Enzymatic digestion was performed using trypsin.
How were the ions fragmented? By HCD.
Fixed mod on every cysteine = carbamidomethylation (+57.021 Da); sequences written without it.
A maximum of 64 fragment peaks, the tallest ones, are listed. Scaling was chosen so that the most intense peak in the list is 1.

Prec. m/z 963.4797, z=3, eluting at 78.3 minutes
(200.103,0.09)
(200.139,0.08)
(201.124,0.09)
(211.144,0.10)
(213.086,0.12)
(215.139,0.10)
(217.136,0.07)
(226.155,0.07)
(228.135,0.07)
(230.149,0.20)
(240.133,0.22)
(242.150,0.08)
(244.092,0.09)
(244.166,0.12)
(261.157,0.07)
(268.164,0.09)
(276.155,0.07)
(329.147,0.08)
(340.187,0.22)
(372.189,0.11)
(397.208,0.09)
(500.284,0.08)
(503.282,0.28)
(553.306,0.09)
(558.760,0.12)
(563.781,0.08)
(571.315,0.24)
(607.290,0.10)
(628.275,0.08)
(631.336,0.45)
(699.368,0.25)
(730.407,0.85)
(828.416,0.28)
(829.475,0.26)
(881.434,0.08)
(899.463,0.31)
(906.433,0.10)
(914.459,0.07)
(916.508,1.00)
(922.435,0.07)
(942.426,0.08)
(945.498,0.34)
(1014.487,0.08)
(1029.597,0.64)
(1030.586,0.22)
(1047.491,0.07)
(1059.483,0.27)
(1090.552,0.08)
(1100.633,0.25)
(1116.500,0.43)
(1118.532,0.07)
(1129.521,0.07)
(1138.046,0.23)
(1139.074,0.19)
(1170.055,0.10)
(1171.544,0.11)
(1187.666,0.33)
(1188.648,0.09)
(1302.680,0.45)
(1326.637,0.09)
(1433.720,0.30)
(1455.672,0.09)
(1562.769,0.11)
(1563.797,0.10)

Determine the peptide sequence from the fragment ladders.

The precursor appears at m/z 963.4797 with charge 3+; its neutral mass is 2887.417 Da.

We read the y series from the C-terminus, starting from water plus a proton (19.018):
y2 276.155: +257.137 = perhaps E + K, or R + T (order unknown)
y4 503.282: +227.127 = perhaps A + R, or L/I + N, or Q + V (order unknown)
y5 631.336: +128.054 = Q
y6 730.407: +99.071 = V
y7 829.475: +99.068 = V
y8 916.508: +87.033 = S
y9 1029.597: +113.089 = L/I
y10 1100.633: +71.036 = A
y11 1187.666: +87.033 = S
y12 1302.680: +115.014 = D
y13 1433.720: +131.040 = M
y14 1562.769: +129.049 = E
Spacing between the final y ion and MH+: 1325.66 = residues not identified by this step

b series, reading in from the N-terminus, initial value a proton (1.007):
b ion 372.189: +371.182 = residues not identified by this step
b ion 500.284: +128.095 = K
b ion 571.315: +71.031 = A
b ion 699.368: +128.053 = Q
b ion 828.416: +129.048 = E
b ion 899.463: +71.047 = A
b ion 1059.483: +160.020 = C(+57.02)
b ion 1116.500: +57.017 = G
b ion 1326.637: +210.137 = perhaps L/I + P (order unknown)
b ion 1455.672: +129.035 = E

That gives [371.182]KAQEACG[210.137]EMDSALSVVQ[227.127][257.137]; these steps do not settle the rest. I and L are not distinguished.

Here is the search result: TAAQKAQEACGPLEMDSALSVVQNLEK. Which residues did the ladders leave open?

371.182: TAAQ, 371.180 by calculation
210.137: PL, 210.137 by calculation
227.127: NL, 227.127 by calculation
257.137: EK, 257.138 by calculation
Whole peptide: calculated 2887.406 Da, measured 2887.417.

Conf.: 0.99
Fragment annotation: [(200.103, "int. AQ"), (200.139, "int. KA"), (201.124, "int. LS"), (211.144, "int. PL"), (228.135, "int. VQ"), (268.164, "int. GPL"), (276.155, "y2+"), (329.147, "int. AQE"), (340.187, "int. PLE"), (372.189, "b4+"), (397.208, "int. GPLE"), (500.284, "b5+"), (503.282, "y4+"), (553.306, "b6-H2O+"), (558.760, "b11++"), (571.315, "b6+"), (607.290, "b12++"), (631.336, "y5+"), (699.368, "b7+"), (730.407, "y6+"), (828.416, "b8+"), (829.475, "y7+"), (881.434, "b9-H2O+"), (899.463, "b9+"), (916.508, "y8+"), (1029.597, "y9+"), (1059.483, "b10+"), (1100.633, "y10+"), (1116.500, "b11+"), (1129.521, "b22++"), (1187.666, "y11+"), (1302.680, "y12+"), (1326.637, "b13+"), (1433.720, "y13+"), (1455.672, "b14+"), (1562.769, "y14+")]